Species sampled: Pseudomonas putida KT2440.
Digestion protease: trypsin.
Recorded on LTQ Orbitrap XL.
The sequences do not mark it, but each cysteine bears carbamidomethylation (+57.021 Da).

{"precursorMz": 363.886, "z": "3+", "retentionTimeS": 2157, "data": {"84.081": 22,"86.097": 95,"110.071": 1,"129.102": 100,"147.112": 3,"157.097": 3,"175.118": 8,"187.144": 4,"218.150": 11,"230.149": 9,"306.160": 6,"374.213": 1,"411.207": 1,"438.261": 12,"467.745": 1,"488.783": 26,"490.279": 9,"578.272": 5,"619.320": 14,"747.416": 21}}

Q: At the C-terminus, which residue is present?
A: Arginine [R].

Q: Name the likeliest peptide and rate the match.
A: LTKKEALMR
Match probability: 99%

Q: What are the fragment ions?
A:
- 84.081: immonium K-NH3
- 86.097: immonium L/I
- 175.118: y1
- 187.144: a2
- 230.149: TK internal
- 306.160: y2
- 374.213: y6 2+
- 438.261: y7 2+
- 488.783: y8 2+
- 490.279: y4
- 619.320: y5
- 747.416: y6